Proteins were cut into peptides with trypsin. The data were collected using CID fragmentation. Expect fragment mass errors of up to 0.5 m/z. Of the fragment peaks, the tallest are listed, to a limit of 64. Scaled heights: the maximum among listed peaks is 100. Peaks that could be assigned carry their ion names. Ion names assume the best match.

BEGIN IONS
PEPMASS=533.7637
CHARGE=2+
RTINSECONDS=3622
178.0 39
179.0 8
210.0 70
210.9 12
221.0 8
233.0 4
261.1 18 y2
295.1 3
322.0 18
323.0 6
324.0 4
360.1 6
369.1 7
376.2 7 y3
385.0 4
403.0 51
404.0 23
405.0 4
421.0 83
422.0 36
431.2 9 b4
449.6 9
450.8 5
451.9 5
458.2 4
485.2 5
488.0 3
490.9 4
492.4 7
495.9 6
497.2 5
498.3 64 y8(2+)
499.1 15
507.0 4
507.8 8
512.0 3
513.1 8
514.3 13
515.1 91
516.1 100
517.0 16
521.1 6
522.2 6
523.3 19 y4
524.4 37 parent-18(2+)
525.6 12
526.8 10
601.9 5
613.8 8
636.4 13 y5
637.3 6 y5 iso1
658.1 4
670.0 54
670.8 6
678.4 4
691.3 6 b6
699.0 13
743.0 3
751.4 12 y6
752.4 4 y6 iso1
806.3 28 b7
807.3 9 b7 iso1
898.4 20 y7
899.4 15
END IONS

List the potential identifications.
{"APFDLFDNK": "99%"}

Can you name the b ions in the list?
b4, b6 and b7.

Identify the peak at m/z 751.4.
m/z 751.4 corresponds to y6, i.e. the last 6 residues (DLFDNK), charge 1+.